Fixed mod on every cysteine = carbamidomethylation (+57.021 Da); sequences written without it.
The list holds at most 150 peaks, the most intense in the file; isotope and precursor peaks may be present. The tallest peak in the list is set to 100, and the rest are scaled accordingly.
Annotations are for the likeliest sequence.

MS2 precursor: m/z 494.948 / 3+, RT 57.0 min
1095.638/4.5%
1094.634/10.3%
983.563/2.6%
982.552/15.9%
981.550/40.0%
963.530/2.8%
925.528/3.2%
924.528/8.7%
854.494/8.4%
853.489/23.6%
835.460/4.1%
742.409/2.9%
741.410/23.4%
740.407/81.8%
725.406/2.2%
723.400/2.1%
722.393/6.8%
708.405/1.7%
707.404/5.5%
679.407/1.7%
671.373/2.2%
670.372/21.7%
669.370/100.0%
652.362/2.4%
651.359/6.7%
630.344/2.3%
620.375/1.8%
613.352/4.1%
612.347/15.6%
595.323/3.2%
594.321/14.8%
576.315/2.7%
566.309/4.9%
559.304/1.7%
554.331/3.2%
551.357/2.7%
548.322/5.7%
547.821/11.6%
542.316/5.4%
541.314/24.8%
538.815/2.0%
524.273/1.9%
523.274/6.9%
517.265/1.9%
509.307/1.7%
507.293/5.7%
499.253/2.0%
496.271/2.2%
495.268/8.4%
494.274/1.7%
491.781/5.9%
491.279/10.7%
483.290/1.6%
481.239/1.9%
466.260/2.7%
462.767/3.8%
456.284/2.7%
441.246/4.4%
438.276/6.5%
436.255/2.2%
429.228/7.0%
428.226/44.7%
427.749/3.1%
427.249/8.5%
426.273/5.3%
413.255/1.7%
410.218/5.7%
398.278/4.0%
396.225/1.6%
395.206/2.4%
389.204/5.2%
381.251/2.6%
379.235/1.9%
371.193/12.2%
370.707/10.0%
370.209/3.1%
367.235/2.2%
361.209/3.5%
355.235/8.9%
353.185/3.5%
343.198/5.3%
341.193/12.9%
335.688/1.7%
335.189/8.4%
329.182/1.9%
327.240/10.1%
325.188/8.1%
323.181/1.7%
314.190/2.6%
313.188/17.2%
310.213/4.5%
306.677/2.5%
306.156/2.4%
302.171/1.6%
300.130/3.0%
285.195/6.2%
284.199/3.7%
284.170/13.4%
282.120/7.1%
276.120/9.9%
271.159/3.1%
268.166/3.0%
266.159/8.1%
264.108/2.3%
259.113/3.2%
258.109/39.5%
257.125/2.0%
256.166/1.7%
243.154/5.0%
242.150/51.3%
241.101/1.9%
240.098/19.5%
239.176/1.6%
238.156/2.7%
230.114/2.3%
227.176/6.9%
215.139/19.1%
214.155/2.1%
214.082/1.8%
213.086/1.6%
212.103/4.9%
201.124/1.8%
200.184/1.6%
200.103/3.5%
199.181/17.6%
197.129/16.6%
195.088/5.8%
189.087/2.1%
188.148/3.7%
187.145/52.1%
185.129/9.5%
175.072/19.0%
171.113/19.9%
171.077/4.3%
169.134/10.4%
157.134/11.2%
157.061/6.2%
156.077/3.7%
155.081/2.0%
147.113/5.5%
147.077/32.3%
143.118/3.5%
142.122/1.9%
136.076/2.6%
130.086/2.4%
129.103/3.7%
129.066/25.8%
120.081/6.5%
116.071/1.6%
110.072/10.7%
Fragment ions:
147.113 y1 +K
284.170 y2 +H
341.193 y3 +G
428.226 y4 +S
541.314 y5 +I
271.159 y5^2+
612.347 y6 +A
306.677 y6^2+
669.370 y7 +G
335.189 y7^2+
740.407 y8 +A
370.707 y8^2+
853.489 y9 +L
427.249 y9^2+
924.528 y10 +A
462.767 y10^2+
981.550 y11 +G
491.279 y11^2+
1094.634 y12 +I
547.821 y12^2+
175.072 b2 +SS
276.120 b3 +T
389.204 b4 +I
559.304 b6 +IG
630.344 b7 +A
129.103 y1-18
130.086 y1-17
323.181 y3-18
410.218 y4-18
651.359 y7-18
722.393 y8-18
963.530 y11-18
538.815 y12-18^2+
157.061 b2-18
258.109 b3-18
371.193 b4-18
147.077 a2
361.209 a4
129.066 internal GA
143.118 internal IG-28
157.134 internal AL-28
171.077 internal ST-18
171.113 internal IG
185.129 internal AL
187.145 internal TI-28
189.087 internal ST
195.088 internal GH
197.129 internal TI-18
199.181 internal II-28
200.103 internal AGA
201.124 internal IS
215.139 internal TI
227.176 internal II
242.150 internal IGA
256.166 internal ALA
264.108 internal SGH-18
282.120 internal SGH
284.199 internal IIG
302.171 internal STI
313.188 internal GALA
329.182 internal GAIS
355.235 internal IIGA
395.206 internal ISGH
110.072 imm H
188.148 internal TI-28 13C
200.184 internal II-28 13C
243.154 internal IGA 13C
259.113 b3-18 13C
314.190 internal GALA 13C
335.688 y7^2+ 13C
427.749 y9^2+ 13C
429.228 y4 13C
491.781 y11^2+ 13C
542.316 y5 13C
548.322 y12^2+ 13C
613.352 y6 13C
652.362 y7-18 13C
670.372 y7 13C
671.373 y7 13C2
723.400 y8-18 13C
741.410 y8 13C
742.409 y8 13C2
854.494 y9 13C
925.528 y10 13C
982.552 y11 13C
983.563 y11 13C2
1095.638 y12 13C
Peptide: SSTIIGALAGAISGHK
Posterior probability: 0.99
Modifications: none
Molecular formula: C64H111N19O21
Theoretical neutral mass: 1481.8202 Da
Intensity explained: 81%
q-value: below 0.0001
From protein: LysM domain-containing protein (FUG_LOCUS145086, A0A2H3GQ12)
Species: Gibberella zeae

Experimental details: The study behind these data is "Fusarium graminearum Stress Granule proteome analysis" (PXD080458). Sampled organism(s): Fusarium graminearum. Recorded for this sample: extract: stress granule-enriched fraction. Proteolysis: trypsin. Mass spectrometer: Q Exactive.